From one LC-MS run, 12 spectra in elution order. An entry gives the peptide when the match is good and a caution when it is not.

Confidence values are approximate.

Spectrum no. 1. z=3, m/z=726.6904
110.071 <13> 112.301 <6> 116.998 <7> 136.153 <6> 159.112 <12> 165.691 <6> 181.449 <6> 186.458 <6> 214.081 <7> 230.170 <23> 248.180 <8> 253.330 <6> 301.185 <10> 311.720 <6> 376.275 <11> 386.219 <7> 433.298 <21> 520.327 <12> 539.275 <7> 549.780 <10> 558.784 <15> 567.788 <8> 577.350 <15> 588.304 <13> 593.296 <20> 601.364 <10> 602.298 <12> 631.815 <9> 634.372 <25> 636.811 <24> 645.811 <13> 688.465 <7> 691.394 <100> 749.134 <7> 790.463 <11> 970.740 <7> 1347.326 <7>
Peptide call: [TMT6plex]-RTNST[Phospho]GGSSGSSVGGGSGK[TMT6plex] 35%; else [TMT6plex]-RTNSTGGSSGS[Phospho]SVGGGSGK[TMT6plex] 35%; else [TMT6plex]-RTNS[Phospho]TGGSSGSSVGGGSGK[TMT6plex] 15%; else [TMT6plex]-RTNSTGGSSGSS[Phospho]VGGGSGK[TMT6plex] 5%
Source protein: ELKS/Rab6-interacting/CAST family member 1 (ERC1, Q8IUD2)
Precursor neutral mass: 2177.049 Da
Assignments (top candidate):
y1	376.275
y2	433.298
y3	520.327
y4	577.350
y5	634.372
y6	691.394
y7	790.463
b3	601.364
b3++	301.185
b5-H3PO4++	386.219
b10-H3PO4++	558.784
b11-H3PO4++	602.298
b12-H3PO4++	645.811
whole tag	230.170

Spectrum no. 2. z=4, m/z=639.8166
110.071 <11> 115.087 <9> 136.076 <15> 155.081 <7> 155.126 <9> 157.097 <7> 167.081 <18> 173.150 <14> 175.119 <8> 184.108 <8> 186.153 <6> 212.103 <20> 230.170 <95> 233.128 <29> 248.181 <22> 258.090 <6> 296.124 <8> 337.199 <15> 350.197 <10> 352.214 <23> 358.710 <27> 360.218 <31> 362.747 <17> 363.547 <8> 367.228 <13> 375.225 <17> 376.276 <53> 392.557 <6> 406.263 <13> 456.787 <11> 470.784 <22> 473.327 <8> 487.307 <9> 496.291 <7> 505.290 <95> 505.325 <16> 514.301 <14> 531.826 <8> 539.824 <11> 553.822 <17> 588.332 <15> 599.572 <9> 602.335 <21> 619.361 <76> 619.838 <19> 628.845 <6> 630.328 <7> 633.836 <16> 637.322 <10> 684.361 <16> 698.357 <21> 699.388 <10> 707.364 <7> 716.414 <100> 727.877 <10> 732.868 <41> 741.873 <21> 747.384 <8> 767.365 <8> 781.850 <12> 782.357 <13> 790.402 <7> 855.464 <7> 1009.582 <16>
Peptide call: [TMT6plex]-HK[TMT6plex]SES[Phospho]PC[Carbamidomethyl]ESPYPNEK[TMT6plex] 95%
Modifications: a TMT 6/10/11-plex tag on the N-terminus, a TMT 6/10/11-plex tag on K2, phosphorylation on S5, carbamidomethylation on C7 and a TMT 6/10/11-plex tag on K15
Molecular formula: C99[13C]12H174N24[15N]3O37PS
Precursor mass error: +1.4 ppm
Bond coverage: 7 of 14
Source protein: THO complex subunit 2 (THOC2, Q8NI27)
Precursor neutral mass: 2555.237 Da
Assignments:
y1	376.276
y3	619.361
y4	716.414
y4++	358.710
b1	367.228
b2++	362.747
b3++	406.263
b4++	470.784
y2-H2O	487.307
y3-NH3	602.335
y4-NH3	699.388
y4-NH3++	350.197
b5-H3PO4	1009.582
b5-H3PO4++	505.290
b6-H3PO4++	553.822
b7-H3PO4++	633.836
b8-H3PO4++	698.357
b9-H3PO4++	741.873
b9-H2O++	781.850
b9-NH3++	782.357
b10-H3PO4++	790.402
int PN-CO	184.108
int PN	212.103
int PC[Carbamidomethyl]	258.090
H immonium	110.071
Y immonium	136.076
whole tag	230.170

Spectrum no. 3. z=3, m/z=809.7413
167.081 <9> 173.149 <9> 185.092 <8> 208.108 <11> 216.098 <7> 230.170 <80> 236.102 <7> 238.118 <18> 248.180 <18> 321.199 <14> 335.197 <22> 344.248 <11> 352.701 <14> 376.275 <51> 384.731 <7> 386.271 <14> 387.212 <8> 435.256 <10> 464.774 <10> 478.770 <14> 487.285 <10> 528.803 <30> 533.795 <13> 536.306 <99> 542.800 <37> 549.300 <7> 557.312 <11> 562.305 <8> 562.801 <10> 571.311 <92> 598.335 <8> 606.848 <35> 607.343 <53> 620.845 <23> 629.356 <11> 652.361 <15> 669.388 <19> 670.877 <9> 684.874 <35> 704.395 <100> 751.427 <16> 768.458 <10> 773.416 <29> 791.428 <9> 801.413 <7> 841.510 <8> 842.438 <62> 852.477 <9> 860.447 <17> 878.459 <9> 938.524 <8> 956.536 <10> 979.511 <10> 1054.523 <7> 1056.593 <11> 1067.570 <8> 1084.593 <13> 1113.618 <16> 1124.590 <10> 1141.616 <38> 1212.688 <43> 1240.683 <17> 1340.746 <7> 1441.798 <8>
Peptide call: [TMT6plex]-RGPEVTSQGVQTSS[Phospho]PAC[Carbamidomethyl]K[TMT6plex] 45%; else [TMT6plex]-RGPEVTSQGVQT[Phospho]SSPAC[Carbamidomethyl]K[TMT6plex] 35%; else [TMT6plex]-RGPEVTSQGVQTS[Phospho]SPAC[Carbamidomethyl]K[TMT6plex] 15%
Source protein: Ataxin-2 (ATXN2, Q99700)
Precursor neutral mass: 2426.202 Da
Assignments (top candidate):
y1	376.275
y2	536.306
y3	607.343
y4	704.395
y4++	352.701
b1	386.271
b4	669.388
b4++	335.197
b5	768.458
b5++	384.731
b6++	435.256
b7	956.536
b7++	478.770
b8	1084.593
b8++	542.800
b9	1141.616
b9++	571.311
b10	1240.683
b10++	620.845
b11++	684.874
y5-H3PO4	773.416
y5-H3PO4++	387.212
y6-H3PO4	860.447
b4-NH3	652.361
b5-NH3	751.427
b6-NH3	852.477
b7-H2O	938.524
b8-NH3	1067.570
b8-H2O++	533.795
b9-NH3	1124.590
b9-H2O++	562.305
b9-NH3++	562.801
a8	1056.593
a9	1113.618
a10	1212.688
int SQ	216.098
whole tag	230.170

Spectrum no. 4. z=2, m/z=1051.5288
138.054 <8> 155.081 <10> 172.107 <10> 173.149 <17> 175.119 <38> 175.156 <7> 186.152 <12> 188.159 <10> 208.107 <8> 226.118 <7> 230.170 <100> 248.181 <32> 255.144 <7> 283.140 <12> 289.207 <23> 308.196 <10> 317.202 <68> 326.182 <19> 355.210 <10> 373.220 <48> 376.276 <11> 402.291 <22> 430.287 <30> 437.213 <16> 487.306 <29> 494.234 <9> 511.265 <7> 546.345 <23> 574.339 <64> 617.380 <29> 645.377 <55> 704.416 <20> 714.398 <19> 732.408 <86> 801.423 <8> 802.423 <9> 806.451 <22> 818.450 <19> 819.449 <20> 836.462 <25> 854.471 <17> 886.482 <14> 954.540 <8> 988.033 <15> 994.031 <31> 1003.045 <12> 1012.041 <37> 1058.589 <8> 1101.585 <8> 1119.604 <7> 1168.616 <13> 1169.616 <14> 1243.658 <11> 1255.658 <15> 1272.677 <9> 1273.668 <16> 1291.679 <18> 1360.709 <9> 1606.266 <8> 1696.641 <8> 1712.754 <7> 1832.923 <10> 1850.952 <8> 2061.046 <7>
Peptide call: [TMT6plex]-SLGSASPGPGQPPLSS[Phospho]PTR 90%; else [TMT6plex]-SLGSASPGPGQPPLS[Phospho]SPTR 5%
Modifications: a TMT 6/10/11-plex tag on the N-terminus and phosphorylation on S16
Molecular formula: C84[13C]4H146N24[15N]O32P
Precursor mass error: +1.1 ppm
Bond coverage: 10 of 18
Source protein: Palmitoyltransferase ZDHHC5 (ZDHHC5, Q9C0B5)
Precursor neutral mass: 2101.043 Da
Assignments (top candidate):
y1	175.119
y3	373.220
b1	317.202
b2	430.287
b3	487.306
b4	574.339
b5	645.377
b6	732.408
b8	886.482
b11	1168.616
y3-H2O	355.210
y8-H3PO4	836.462
y13-H3PO4	1272.677
b6-H2O	714.398
a1	289.207
a2	402.291
a4	546.345
a5	617.380
a6	704.416
int PG	155.081
int QP	226.118
int PGQ	283.140
int PPL	308.196
int PGPGQ	437.213
whole tag	230.170
b11 13C	1169.616

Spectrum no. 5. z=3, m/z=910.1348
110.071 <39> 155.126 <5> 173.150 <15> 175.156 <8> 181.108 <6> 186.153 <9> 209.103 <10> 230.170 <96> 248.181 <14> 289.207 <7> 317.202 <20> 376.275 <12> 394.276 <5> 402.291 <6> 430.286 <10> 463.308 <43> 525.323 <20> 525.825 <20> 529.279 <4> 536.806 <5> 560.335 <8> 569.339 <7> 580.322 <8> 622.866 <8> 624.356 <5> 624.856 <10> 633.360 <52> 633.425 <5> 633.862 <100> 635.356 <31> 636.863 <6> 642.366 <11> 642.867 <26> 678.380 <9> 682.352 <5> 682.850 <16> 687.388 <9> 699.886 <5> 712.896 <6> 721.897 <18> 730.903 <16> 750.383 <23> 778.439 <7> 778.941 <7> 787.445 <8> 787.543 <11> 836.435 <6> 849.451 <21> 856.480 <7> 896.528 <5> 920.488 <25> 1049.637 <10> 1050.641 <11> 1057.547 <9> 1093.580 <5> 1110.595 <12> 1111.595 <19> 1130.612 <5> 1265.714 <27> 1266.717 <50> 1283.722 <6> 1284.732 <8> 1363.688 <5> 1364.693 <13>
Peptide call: [TMT6plex]-SAK[TMT6plex]S[Phospho]EESLTSLHAVDGDSK[TMT6plex] 85%; else [TMT6plex]-S[Phospho]AK[TMT6plex]SEESLTSLHAVDGDSK[TMT6plex] 5%; else [TMT6plex]-SAK[TMT6plex]SEES[Phospho]LTSLHAVDGDSK[TMT6plex] 5%
Modifications: a TMT 6/10/11-plex tag on the N-terminus, a TMT 6/10/11-plex tag on K3, phosphorylation on S4 and a TMT 6/10/11-plex tag on K19
Molecular formula: C104[13C]12H194N26[15N]3O43P
Precursor mass error: -4.1 ppm
Bond coverage: 8 of 18
Source protein: Rho GTPase-activating protein 32 (ARHGAP32, A7KAX9)
Precursor neutral mass: 2727.383 Da
Assignments (top candidate):
y1	376.275
y2	463.308
y4	635.356
y5	750.383
y6	849.451
y7	920.488
y8	1057.547
y8++	529.279
b1	317.202
b11++	836.435
b6-H3PO4++	536.806
b7-H3PO4++	580.322
b8-H3PO4++	636.863
b9-H3PO4++	687.388
b10-H3PO4++	730.903
b11-H3PO4++	787.445
a1	289.207
H immonium	110.071
whole tag	230.170

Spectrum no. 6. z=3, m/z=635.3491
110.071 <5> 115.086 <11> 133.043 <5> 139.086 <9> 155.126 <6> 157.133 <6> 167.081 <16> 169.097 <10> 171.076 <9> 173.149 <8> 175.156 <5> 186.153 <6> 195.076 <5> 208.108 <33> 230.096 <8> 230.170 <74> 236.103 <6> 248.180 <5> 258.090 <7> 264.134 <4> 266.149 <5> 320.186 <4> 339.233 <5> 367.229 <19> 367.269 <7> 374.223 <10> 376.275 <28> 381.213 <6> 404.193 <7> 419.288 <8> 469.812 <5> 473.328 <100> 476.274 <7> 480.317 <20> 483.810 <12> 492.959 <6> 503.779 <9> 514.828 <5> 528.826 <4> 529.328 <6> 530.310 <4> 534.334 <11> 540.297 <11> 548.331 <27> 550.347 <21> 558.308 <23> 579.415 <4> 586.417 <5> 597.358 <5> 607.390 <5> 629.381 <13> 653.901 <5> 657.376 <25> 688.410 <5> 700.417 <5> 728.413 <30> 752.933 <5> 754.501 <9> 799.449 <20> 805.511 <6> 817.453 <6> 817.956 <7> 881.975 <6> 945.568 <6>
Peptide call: [TMT6plex]-GSPSVAASS[Phospho]PPAIPK[TMT6plex] 85%; else [TMT6plex]-GSPSVAAS[Phospho]SPPAIPK[TMT6plex] 15%
Modifications: a TMT 6/10/11-plex tag on the N-terminus, phosphorylation on S9 and a TMT 6/10/11-plex tag on K15
Molecular formula: C76[13C]8H141N18[15N]2O27P
Precursor mass error: +1.7 ppm
Bond coverage: 9 of 14
Source protein: Zinc finger protein 592 (ZNF592, Q92610)
Precursor neutral mass: 1903.025 Da
Assignments (top candidate):
y1	376.275
y2	473.328
y3	586.417
y5	754.501
b2	374.223
b4	558.308
b5	657.376
b6	728.413
b7	799.449
b4-H2O	540.297
a4	530.310
a5	629.381
a6	700.417
int PPA	266.149
whole tag	230.170

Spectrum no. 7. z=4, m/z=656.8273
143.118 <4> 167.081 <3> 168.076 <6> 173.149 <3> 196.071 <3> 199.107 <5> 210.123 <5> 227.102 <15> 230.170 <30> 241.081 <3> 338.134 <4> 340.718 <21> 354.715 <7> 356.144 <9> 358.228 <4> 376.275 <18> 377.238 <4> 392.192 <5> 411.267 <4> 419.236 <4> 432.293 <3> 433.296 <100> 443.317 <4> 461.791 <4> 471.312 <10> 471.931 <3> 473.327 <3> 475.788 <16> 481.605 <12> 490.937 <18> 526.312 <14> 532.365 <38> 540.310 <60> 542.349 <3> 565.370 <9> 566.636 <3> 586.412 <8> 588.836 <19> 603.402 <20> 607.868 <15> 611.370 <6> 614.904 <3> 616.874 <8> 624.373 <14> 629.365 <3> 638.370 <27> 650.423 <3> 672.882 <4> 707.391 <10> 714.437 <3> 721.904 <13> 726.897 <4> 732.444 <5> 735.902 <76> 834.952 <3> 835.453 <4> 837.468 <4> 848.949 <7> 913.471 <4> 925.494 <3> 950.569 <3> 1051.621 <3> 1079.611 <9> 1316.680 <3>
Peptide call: [TMT6plex]-FSK[TMT6plex]EEPVS[Phospho]S[Phospho]GPEEAVGK[TMT6plex] 99%
Modifications: a TMT 6/10/11-plex tag on the N-terminus, a TMT 6/10/11-plex tag on K3, phosphorylation on S8, phosphorylation on S9 and a TMT 6/10/11-plex tag on K17
Molecular formula: C101[13C]12H183N22[15N]3O41P2
Precursor mass error: +0.3 ppm
Bond coverage: 11 of 16
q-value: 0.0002
Source protein: Nucleolar protein 56 (NOP56, O00567)
Precursor neutral mass: 2623.280 Da
Assignments:
y1	376.275
y2	433.296
y3	532.365
y4	603.402
y5	732.444
b1	377.238
b3++	411.267
b4	950.569
b4++	475.788
b5	1079.611
b5++	540.310
b6++	588.836
b7++	638.370
y5-H2O	714.437
b7-H2O++	629.365
b8-H3PO4++	672.882
a5	1051.621
int EP-CO	199.107
int EP	227.102
int EEP-H2O	338.134
int EEP	356.144
whole tag	230.170

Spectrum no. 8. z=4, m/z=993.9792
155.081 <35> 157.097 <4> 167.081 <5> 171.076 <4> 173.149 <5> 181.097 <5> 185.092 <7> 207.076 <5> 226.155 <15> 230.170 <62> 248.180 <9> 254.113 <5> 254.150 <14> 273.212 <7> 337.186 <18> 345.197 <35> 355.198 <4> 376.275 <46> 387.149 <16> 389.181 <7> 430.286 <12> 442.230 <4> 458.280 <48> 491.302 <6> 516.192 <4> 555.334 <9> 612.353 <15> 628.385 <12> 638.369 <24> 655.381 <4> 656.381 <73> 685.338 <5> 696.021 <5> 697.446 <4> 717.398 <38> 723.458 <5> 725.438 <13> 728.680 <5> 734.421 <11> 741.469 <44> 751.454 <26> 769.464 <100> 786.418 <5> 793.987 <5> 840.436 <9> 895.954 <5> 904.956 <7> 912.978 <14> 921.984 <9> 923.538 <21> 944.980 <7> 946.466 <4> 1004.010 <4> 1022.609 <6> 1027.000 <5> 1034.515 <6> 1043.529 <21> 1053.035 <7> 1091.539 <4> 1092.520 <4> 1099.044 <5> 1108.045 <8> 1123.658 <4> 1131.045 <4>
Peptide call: [TMT6plex]-DLPTIPGVTSPSSDEPPM[Oxidation]EASQSHLRNS[Phospho]PEDK[TMT6plex] 75%; else [TMT6plex]-DLPTIPGVTSPSSDEPPM[Oxidation]EASQS[Phospho]HLRNSPEDK[TMT6plex] 5%; else [TMT6plex]-DLPTIPGVTSPSSDEPPM[Oxidation]EAS[Phospho]QSHLRNSPEDK[TMT6plex] 5%
Source protein: Eukaryotic translation initiation factor 4E-binding protein 1 (EIF4EBP1, Q13541)
Precursor neutral mass: 3971.888 Da
Assignments (top candidate):
y1	376.275
y2	491.302
y4	717.398
b1	345.197
b2	458.280
b3	555.334
b4	656.381
b5	769.464
b7	923.538
b8	1022.609
b9	1123.658
y5-H3PO4	786.418
y13-H3PO4++	840.436
y14-H3PO4++	904.956
y16-H3PO4++	1027.000
b4-H2O	638.369
b5-H2O	751.454
a2	430.286
a4	628.385
a5	741.469
int PG	155.081
int GV	157.097
int SP-H2O	167.081
int SP	185.092
int PGV	254.150
int PGVT	355.198
int PSSD	387.149
int PGVTS	442.230
int PSSDE	516.192
whole tag	230.170

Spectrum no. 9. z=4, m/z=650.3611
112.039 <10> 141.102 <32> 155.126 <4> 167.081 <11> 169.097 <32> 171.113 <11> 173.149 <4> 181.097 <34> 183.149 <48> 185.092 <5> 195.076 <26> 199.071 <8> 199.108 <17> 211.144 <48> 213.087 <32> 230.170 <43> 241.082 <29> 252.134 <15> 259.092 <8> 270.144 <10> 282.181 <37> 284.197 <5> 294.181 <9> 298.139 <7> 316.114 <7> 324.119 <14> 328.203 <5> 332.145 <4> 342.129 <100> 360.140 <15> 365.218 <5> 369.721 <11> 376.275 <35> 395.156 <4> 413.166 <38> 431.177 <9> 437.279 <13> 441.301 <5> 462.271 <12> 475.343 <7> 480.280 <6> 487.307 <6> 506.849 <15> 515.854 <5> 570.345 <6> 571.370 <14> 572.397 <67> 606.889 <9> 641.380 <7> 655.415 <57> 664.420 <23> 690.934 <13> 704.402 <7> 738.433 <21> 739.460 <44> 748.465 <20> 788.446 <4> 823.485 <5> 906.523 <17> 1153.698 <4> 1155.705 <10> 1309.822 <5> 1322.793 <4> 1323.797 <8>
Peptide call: [Acetyl]-SETAPLAPTIPAPAEK[TMT6plex]T[Phospho]PVK[TMT6plex] 99%
Modifications: acetylation on the N-terminus, a TMT 6/10/11-plex tag on K16, phosphorylation on T17 and a TMT 6/10/11-plex tag on K20
Molecular formula: C109[13C]8H195N24[15N]2O37P
Precursor mass error: +1.1 ppm
Bond coverage: 8 of 19
Source protein: Histone H1.3 (H1-3, P16402)
Precursor neutral mass: 2597.415 Da
Assignments:
y1	376.275
y2	475.343
y3	572.397
y8++	704.402
y10++	788.446
b2	259.092
b3	360.140
b4	431.177
y5-H3PO4++	506.849
y6-H3PO4++	571.370
y7-H3PO4++	606.889
y8-H3PO4	1309.822
y8-H3PO4++	655.415
y9-H3PO4++	690.934
y10-H3PO4++	739.460
b2-H2O	241.082
b3-H2O	342.129
b4-H2O	413.166
a3	332.145
int AP-CO	141.102
int AP	169.097
int PT-CO	171.113
int PT-H2O	181.097
int PL-CO	183.149
int PT	199.108
int PL	211.144
int TAP-H2O	252.134
int TAP	270.144
int APL	282.181
int PAE	298.139
int PLAPT	480.280
int EK[TMT6plex]	487.307
int PAPAEK[TMT6plex]	823.485
whole tag	230.170

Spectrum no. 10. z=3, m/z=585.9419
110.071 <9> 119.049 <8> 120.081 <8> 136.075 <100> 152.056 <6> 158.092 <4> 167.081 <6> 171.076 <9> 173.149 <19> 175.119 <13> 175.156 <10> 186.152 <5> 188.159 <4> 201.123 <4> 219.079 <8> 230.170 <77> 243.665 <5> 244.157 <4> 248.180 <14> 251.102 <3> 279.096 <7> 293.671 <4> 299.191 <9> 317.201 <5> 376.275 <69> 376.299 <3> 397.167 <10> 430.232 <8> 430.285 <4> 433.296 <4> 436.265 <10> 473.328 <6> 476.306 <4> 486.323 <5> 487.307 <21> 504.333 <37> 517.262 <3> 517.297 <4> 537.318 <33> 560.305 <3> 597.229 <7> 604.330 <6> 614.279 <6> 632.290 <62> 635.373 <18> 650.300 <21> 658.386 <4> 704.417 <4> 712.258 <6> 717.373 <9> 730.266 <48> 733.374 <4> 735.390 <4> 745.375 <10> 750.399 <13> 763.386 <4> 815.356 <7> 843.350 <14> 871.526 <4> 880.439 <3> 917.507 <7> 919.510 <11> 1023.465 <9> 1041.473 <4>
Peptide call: [TMT6plex]-S[Phospho]MSDLYDMQK[TMT6plex] 90%; else [TMT6plex]-SMS[Phospho]DLYDMQK[TMT6plex] 5%
Modifications: a TMT 6/10/11-plex tag on the N-terminus, phosphorylation on S1 and a TMT 6/10/11-plex tag on K10
Molecular formula: C66[13C]8H121N14[15N]2O26PS2
Precursor mass error: +0.7 ppm
Bond coverage: 7 of 9
Source protein: Solute carrier family 45 member 4 (SLC45A4, Q5BKX6)
Precursor neutral mass: 1754.804 Da
Assignments (top candidate):
y1	376.275
y2	504.333
y3	635.373
y4	750.399
b1	397.167
b4	730.266
b5	843.350
y2-H2O	486.323
y2-NH3	487.307
y2-NH3++	244.157
y4-NH3	733.374
b2-H3PO4	430.232
b3-H3PO4	517.262
b3-H2O	597.229
b4-H3PO4	632.290
b4-H2O	712.258
b5-H3PO4	745.375
b7-H3PO4	1023.465
a5	815.356
int MS	219.079
int YD-CO	251.102
int YD	279.096
Y immonium	136.075
whole tag	230.170

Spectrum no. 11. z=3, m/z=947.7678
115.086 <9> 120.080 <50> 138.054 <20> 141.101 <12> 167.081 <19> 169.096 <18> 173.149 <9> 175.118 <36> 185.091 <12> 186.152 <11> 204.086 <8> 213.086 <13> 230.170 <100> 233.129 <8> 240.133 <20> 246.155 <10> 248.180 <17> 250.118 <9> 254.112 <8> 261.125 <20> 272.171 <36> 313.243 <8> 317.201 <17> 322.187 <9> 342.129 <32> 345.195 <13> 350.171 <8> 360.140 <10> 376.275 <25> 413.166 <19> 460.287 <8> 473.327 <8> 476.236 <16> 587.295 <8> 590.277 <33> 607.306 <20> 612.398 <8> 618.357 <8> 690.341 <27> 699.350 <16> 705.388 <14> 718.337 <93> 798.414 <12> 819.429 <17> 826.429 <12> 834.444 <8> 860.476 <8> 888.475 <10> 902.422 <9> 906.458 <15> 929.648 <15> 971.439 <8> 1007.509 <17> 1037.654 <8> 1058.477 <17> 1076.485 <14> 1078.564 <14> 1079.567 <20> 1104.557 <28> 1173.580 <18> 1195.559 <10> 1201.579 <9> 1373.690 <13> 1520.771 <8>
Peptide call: [TMT6plex]-DMNQPSSSFFSIS[Phospho]PTSNSSATIAR 98%
Modifications: a TMT 6/10/11-plex tag on the N-terminus and phosphorylation on S13
Molecular formula: C114[13C]4H187N31[15N]O45PS
Precursor mass error: -2.6 ppm
Bond coverage: 15 of 23
Source protein: Double-stranded RNA-binding protein Staufen homolog 2 (STAU2, Q9NUL3)
Precursor neutral mass: 2840.282 Da
Assignments:
y1	175.118
y2	246.155
y4	460.287
y6	618.357
y7	705.388
y8	819.429
y9	906.458
y10	1007.509
y11	1104.557
b1	345.195
b2	476.236
b3	590.277
b4	718.337
b6	902.422
b8	1076.485
y12-H3PO4	1173.580
y12-H3PO4++	587.295
y14-H3PO4	1373.690
y15-H3PO4	1520.771
b7-H2O	971.439
b8-H2O	1058.477
a1	317.201
a4	690.341
int PS-H2O	167.081
int PS	185.091
F immonium	120.080
whole tag	230.170

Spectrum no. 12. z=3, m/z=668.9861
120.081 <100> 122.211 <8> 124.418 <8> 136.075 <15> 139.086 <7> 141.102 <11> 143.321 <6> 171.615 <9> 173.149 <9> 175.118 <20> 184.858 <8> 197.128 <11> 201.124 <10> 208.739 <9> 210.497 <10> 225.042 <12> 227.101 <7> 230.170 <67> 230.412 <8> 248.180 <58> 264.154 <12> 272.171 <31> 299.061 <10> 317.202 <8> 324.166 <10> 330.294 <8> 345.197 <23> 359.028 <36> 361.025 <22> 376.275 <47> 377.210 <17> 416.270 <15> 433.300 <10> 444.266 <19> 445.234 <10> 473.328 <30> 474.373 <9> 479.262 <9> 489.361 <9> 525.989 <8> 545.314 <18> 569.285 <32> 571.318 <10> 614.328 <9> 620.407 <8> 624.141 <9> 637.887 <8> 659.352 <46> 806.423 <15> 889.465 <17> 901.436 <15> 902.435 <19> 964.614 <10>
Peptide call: [TMT6plex]-DVTNFTVGGFAPMS[Phospho]PR 98%
Modifications: a TMT 6/10/11-plex tag on the N-terminus and phosphorylation on S14
Molecular formula: C83[13C]4H135N21[15N]O28PS
Precursor mass error: -0.7 ppm
Bond coverage: 7 of 15
Source protein: Transcription elongation factor SPT5 (SUPT5H, O00267)
Precursor neutral mass: 2003.936 Da
Assignments:
y1	175.118
y2	272.171
b1	345.197
b2	444.266
b3	545.314
b4	659.352
b5	806.423
y5-H3PO4	569.285
y9-H3PO4	901.436
b6-H2O	889.465
a1	317.202
a2	416.270
F immonium	120.081
whole tag	230.170

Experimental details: The material is from Homo sapiens. Cleaved with trypsin. The measurements were made on Q Exactive.